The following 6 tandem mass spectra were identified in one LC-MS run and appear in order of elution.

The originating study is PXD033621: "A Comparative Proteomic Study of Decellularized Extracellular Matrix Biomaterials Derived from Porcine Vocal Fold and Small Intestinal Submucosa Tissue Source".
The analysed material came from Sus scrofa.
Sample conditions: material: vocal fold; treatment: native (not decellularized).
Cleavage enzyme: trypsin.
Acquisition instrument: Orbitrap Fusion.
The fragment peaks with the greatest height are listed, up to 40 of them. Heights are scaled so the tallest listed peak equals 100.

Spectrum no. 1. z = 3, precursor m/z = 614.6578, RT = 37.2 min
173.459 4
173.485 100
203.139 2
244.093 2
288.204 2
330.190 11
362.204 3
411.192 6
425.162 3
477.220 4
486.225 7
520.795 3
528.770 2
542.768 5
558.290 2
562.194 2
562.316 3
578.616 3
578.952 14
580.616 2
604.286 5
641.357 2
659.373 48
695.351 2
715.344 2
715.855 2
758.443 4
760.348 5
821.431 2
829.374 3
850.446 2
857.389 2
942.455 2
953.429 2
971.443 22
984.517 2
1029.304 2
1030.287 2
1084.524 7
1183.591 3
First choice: AASGTKEDPNLVPSITNK [fairly confident]
Elemental formula: C78H132N22O29 | Theoretical neutral mass: 1840.9531 Da | Backbone bonds with an ion: 7 of 17 | Order not shown by the fragments: S3-D8, P9-N10, S14-I15, T16-K18
Peak identities: 330.190 y6(2+) | 362.204 y3 | 477.220 b10-H2O(2+) | 486.225 b10(2+) | 542.768 b11(2+) | 562.316 y5 | 641.357 y6-H2O | 659.373 y6 | 758.443 y7 | 760.348 b8 | 850.446 y16(2+) | 953.429 b10-H2O | 971.443 b10 | 1084.524 b11 | 1183.591 b12

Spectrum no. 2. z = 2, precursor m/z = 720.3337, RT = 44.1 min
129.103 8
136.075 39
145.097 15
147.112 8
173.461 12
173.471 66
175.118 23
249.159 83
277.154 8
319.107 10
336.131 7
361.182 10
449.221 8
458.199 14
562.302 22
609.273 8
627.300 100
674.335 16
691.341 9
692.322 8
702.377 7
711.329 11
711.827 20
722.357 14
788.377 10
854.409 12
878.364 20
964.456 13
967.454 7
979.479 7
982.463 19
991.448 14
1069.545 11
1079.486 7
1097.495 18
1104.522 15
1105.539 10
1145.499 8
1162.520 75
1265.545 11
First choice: ADRDQYELLC(cm)R [confident]
Elemental formula: C59H94N18O22S | Theoretical neutral mass: 1438.6511 Da | Backbone bonds with an ion: 9 of 10 | Order not shown by the fragments: A1-D2
Peak identities: 136.075 immonium Y | 175.118 y1 | 319.107 y2-NH3 | 336.131 y2 | 449.221 y3 | 458.199 b4 | 562.302 y4 | 627.300 y9(2+) | 691.341 y5 | 711.329 precursor-H2O(2+) | 711.827 precursor-NH3(2+) | 854.409 y6 | 878.364 b7 | 964.456 y7-H2O | 982.463 y7 | 991.448 b8 | 1079.486 y8-H2O | 1097.495 y8 | 1104.522 b9 | 1265.545 b10

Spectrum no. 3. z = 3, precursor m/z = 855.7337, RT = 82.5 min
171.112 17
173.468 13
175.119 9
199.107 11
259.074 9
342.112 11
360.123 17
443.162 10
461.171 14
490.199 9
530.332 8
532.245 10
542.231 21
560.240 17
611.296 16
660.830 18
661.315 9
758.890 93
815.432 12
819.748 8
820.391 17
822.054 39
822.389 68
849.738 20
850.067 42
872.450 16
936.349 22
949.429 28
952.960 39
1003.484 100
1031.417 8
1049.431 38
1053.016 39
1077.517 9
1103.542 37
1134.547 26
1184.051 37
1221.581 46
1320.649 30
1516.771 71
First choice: TPC(cm)TVTC(cm)NIPVVSGKEC(cm)EEIIR [confident]
Elemental formula: C106H177N27O40S3 | Theoretical neutral mass: 2564.1808 Da | Backbone bonds with an ion: 17 of 21 | Order not shown by the fragments: P10-V11, C17-E18, E19-I21
Peak identities: 171.112 a2 | 175.119 y1 | 199.107 b2 | 259.074 int(PC(cm)) | 342.112 b3-H2O | 360.123 b3 | 443.162 b4-H2O | 461.171 b4 | 490.199 int(TC(cm)NI) | 530.332 y4 | 532.245 a5 | 542.231 b5-H2O | 560.240 b5 | 611.296 y10(2+) | 660.830 y11(2+) | 758.890 y13(2+) | 815.432 y14(2+) | 820.391 y6 | 822.054 y21(3+) | 822.389 y21(3+) 13C | 849.738 precursor-H2O(3+) | 850.067 precursor-NH3(3+) | 872.450 y15(2+) | 936.349 b8 | 949.429 y7 | 952.960 y16(2+) | 1003.484 y17(2+) | 1031.417 b9-H2O | 1049.431 b9 | 1053.016 y18(2+) | 1077.517 y8 | 1103.542 y19(2+) | 1134.547 y9 | 1184.051 y20(2+) | 1221.581 y10 | 1320.649 y11 | 1516.771 y13

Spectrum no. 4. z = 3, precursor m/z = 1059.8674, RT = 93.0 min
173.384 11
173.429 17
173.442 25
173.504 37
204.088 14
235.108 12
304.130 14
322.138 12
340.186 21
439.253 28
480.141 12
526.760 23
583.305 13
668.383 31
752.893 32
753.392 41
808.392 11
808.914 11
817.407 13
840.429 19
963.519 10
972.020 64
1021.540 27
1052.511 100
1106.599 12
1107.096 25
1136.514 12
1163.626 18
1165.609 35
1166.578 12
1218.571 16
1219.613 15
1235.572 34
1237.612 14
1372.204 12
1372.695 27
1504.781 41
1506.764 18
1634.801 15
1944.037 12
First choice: YASIC(cm)QQNGIVPIVEPEILPDGDHDLKR [fairly confident]
Elemental formula: C139H221N37O46S | Theoretical neutral mass: 3176.5812 Da | Backbone bonds with an ion: 13 of 27 | Order not shown by the fragments: Y1-A2, C5-Q7, G9-I10, P12-V14, P16-I18, P20-D21, G22-D23, H24-R28
Peak identities: 235.108 b2 | 304.130 b3-H2O | 322.138 b3 | 340.186 int(PEI) | 439.253 int(PIVE) | 526.760 y9(2+) | 583.305 y10(2+) | 668.383 y5 | 752.893 y13(2+) | 753.392 y13(2+) 13C | 808.392 y14-H2O(2+) | 808.914 y14-NH3(2+) | 817.407 y14(2+) | 840.429 y7 | 963.519 y17-NH3(2+) | 972.020 y17(2+) | 1021.540 y18(2+) | 1052.511 y9 | 1106.599 y20(2+) | 1107.096 y20(2+) 13C | 1136.514 b10 | 1163.626 y21(2+) | 1165.609 y10 | 1235.572 b11 | 1372.204 y24(2+) | 1372.695 y24(2+) 13C | 1504.781 y13

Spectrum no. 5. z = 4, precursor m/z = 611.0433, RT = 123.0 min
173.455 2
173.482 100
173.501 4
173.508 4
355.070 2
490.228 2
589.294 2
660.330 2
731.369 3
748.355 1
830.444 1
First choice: TASEM(ox)VLADDNFSTIVAAVEEGR [fairly confident]
Elemental formula: C102H165N27O40S | Theoretical neutral mass: 2440.1428 Da | Backbone bonds with an ion: 6 of 22 | Order not shown by the fragments: T1-L7, A8-I15, E20-R23
Peak identities: 490.228 y4 | 589.294 y5 | 660.330 y6 | 731.369 y7 | 748.355 b7 | 830.444 y8

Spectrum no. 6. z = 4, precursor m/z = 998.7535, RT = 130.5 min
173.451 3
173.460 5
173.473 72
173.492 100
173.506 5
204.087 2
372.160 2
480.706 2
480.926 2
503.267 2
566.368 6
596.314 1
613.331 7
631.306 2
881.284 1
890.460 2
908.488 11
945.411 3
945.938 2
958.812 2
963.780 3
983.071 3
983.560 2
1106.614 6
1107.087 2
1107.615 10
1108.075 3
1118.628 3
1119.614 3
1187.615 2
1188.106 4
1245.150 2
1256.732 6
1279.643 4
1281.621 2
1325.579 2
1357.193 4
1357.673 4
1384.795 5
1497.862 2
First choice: RVDIEPPTPIC(cm)PEIC(cm)SC(cm)PAAEVLGAPSVFLFPPKPK [fairly confident]
Elemental formula: C181H283N41O54S3 | Theoretical neutral mass: 3990.9821 Da | Backbone bonds with an ion: 12 of 35 | Order not shown by the fragments: R1-E5, P6-T8, P12-I14, S16-C17, P18-V22, G24-A25, P26-F31, P32-K36
Peak identities: 372.160 int(PIC(cm)) | 503.267 b9(2+) | 566.368 y5 | 596.314 b5-NH3 | 613.331 b5 | 631.306 b11-H2O(2+) | 890.460 b8-H2O | 908.488 b8 | 958.812 y26(3+) | 983.071 y19(2+) | 1107.087 y21(2+) | 1118.628 b10 | 1187.615 y22(2+) | 1256.732 y11 | 1279.643 b11 | 1357.193 y25(2+) | 1384.795 y13 | 1497.862 y14